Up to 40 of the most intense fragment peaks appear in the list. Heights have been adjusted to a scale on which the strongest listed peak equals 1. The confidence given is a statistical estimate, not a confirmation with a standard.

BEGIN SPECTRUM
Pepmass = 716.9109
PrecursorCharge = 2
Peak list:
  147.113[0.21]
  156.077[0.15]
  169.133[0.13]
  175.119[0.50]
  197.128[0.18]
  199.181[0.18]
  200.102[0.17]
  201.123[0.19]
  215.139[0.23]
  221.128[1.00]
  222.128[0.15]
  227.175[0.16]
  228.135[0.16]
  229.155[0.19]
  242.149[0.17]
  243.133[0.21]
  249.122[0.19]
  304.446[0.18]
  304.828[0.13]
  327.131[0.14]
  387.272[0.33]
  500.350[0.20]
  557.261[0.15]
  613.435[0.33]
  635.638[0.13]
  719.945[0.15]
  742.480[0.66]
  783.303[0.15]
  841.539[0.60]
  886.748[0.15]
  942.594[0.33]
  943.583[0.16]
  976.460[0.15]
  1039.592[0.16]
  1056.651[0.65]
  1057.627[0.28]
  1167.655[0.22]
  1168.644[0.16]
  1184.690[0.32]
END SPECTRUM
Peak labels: 175.119 (y1), 199.181 (internal-LI-CO), 201.123 (internal-TV), 215.139 (internal-EL-CO), 221.128 (a2), 227.175 (internal-LI), 243.133 (internal-EL), 249.122 (b2), 387.272 (y3), 500.350 (y4), 613.435 (y5), 742.480 (y6), 841.539 (y7), 942.594 (y8), 1039.592 (y9-NH3), 1056.651 (y9), 1167.655 (y10-NH3), 1184.690 (y10)
Ranked matches:
1. TFQNTVELIIVR [99%]
Chemical formula: C65H109N17O19
Theoretical neutral mass: 1431.8086 Da
Precursor mass error: -0.9 ppm
Bonds covered: 9 of 11
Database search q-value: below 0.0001
Source protein: Erbin (ERBIN, Q96RT1)
Residues: 1397-1408
Taxon: Homo sapiens

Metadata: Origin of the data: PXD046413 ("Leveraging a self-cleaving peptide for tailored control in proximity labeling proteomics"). organism=Homo sapiens. The sample: material: cells; extract: streptavidin pull-down of biotinylated proteins. The protein sample was treated with trypsin for digestion. Instrument for these spectra: Q Exactive HF. Fragments with a clear isotope pattern were recalculated as singly charged ions.